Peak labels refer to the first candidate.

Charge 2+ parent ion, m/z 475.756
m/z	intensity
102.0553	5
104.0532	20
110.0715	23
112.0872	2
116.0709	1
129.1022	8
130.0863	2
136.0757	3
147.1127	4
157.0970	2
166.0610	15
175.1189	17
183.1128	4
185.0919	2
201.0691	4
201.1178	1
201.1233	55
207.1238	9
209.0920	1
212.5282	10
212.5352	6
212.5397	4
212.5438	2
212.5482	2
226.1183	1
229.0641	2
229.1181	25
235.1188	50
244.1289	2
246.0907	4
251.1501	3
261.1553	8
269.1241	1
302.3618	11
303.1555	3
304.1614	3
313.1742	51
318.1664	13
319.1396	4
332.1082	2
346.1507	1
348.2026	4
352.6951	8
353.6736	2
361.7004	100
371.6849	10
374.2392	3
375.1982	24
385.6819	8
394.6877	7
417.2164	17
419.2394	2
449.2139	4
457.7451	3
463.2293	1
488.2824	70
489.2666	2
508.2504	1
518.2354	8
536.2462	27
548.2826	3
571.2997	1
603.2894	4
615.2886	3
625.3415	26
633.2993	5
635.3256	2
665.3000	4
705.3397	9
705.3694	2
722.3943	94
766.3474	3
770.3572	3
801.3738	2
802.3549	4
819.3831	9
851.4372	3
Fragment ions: y1 +R 175.1189, y2 +E 304.1614, y3 +A 375.1982, y4 +L 488.2824, y5 +H 625.3415, y5++ 313.1742, y6 +P 722.3943, y6++ 361.7004, y7 +E 851.4372, b2 +VE 229.1181, b4 +PH 463.2293, y6-NH3 705.3694, y6-H2O++ 352.6951, y7-H2O++ 417.2164, a2 201.1233, internal PH-CO 207.1238, internal PH 235.1188, internal HL 251.1501, internal PHL 348.2026, internal PHLA 419.2394, internal PHLAE 548.2826, imm(E) 102.0553, imm(H) 110.0715, imm(R-NH3) 112.0872
Proposed sequence: VEPHLAER, high, 99%
Molecular formula: C41H67N13O13
Explained intensity: 69%
Precursor neutral mass: 949.497 Da
Residues the ladder does not order: none
Likely also present: MNTDDINK (2+), giving y1 147.1127, b2 246.0907, y2 261.1553, y3 374.2392, y4 489.2666, y6 705.3397, y7 819.3831

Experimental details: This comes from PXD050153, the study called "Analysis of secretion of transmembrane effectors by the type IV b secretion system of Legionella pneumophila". Biological source: Legionella pneumophila. Protease used: trypsin. The spectra come from Q Exactive, and fragmentation was by HCD.